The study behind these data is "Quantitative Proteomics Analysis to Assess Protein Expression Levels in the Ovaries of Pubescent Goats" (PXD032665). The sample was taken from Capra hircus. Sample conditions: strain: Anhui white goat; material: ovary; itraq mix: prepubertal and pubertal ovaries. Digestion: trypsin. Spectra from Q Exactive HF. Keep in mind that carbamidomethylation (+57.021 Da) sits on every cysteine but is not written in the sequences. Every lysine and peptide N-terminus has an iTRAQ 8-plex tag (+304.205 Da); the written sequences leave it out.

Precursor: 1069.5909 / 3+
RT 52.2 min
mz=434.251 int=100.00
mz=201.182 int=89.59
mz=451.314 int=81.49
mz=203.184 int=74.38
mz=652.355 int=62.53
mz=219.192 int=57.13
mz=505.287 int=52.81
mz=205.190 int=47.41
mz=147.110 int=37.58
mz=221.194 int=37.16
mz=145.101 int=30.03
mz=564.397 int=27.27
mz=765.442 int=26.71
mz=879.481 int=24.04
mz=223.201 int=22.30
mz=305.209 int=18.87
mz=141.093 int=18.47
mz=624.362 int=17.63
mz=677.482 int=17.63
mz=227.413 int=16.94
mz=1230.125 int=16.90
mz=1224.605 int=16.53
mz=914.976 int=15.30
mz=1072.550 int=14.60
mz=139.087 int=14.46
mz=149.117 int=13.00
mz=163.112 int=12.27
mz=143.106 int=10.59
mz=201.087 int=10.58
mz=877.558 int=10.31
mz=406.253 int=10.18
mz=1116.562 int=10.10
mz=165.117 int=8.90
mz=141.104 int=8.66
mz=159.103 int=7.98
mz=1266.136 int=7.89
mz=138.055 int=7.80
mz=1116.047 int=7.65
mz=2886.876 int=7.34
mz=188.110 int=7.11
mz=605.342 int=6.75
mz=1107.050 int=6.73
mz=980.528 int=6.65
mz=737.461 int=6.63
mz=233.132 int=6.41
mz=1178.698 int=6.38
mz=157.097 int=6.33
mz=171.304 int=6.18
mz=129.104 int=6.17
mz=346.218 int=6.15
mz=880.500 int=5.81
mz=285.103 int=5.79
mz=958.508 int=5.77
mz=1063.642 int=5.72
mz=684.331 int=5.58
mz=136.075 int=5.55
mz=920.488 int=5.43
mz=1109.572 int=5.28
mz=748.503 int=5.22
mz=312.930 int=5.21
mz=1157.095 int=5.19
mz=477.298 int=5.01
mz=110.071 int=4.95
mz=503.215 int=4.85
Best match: EAFLNTEDKGDSLDSVEALIK, 99%
Modifications: only the fixed ones
Calculated mass: 3205.7486 Da
Precursor error: +0.7 ppm
Backbone bonds with an ion: 17 of 20
Residues whose order the peaks leave open: K9-D11, S12-L13
Fragment annotation:
mz=434.251 int=100.00 (b1)
mz=201.182 int=89.59 (?)
mz=451.314 int=81.49 (y1)
mz=203.184 int=74.38 (?)
mz=652.355 int=62.53 (b3)
mz=219.192 int=57.13 (?)
mz=505.287 int=52.81 (b2)
mz=205.190 int=47.41 (?)
mz=147.110 int=37.58 (?)
mz=221.194 int=37.16 (?)
mz=145.101 int=30.03 (?)
mz=564.397 int=27.27 (y2)
mz=765.442 int=26.71 (b4)
mz=879.481 int=24.04 (b5)
mz=223.201 int=22.30 (?)
mz=305.209 int=18.87 (intact tag)
mz=141.093 int=18.47 (?)
mz=624.362 int=17.63 (a3)
mz=677.482 int=17.63 (y3)
mz=227.413 int=16.94 (?)
mz=1230.125 int=16.90 (b17++)
mz=1224.605 int=16.53 (b8)
mz=914.976 int=15.30 (b11++)
mz=1072.550 int=14.60 (b14++)
mz=139.087 int=14.46 (?)
mz=149.117 int=13.00 (?)
mz=163.112 int=12.27 (?)
mz=143.106 int=10.59 (?)
mz=201.087 int=10.58 (int EA)
mz=877.558 int=10.31 (y5)
mz=406.253 int=10.18 (a1)
mz=1116.562 int=10.10 (?)
mz=165.117 int=8.90 (?)
mz=141.104 int=8.66 (?)
mz=159.103 int=7.98 (?)
mz=1266.136 int=7.89 (?)
mz=138.055 int=7.80 (?)
mz=1116.047 int=7.65 (b15++)
mz=2886.876 int=7.34 (?)
mz=188.110 int=7.11 (?)
mz=605.342 int=6.75 (?)
mz=1107.050 int=6.73 (b15-H2O++)
mz=980.528 int=6.65 (b6)
mz=737.461 int=6.63 (?)
mz=233.132 int=6.41 (?)
mz=1178.698 int=6.38 (y8)
mz=157.097 int=6.33 (?)
mz=171.304 int=6.18 (?)
mz=129.104 int=6.17 (?)
mz=346.218 int=6.15 (?)
mz=880.500 int=5.81 (?)
mz=285.103 int=5.79 (?)
mz=958.508 int=5.77 (?)
mz=1063.642 int=5.72 (y7)
mz=684.331 int=5.58 (?)
mz=136.075 int=5.55 (?)
mz=920.488 int=5.43 (?)
mz=1109.572 int=5.28 (b7)
mz=748.503 int=5.22 (?)
mz=312.930 int=5.21 (?)
mz=1157.095 int=5.19 (b16-NH3++)
mz=477.298 int=5.01 (a2)
mz=110.071 int=4.95 (?)
mz=503.215 int=4.85 (?)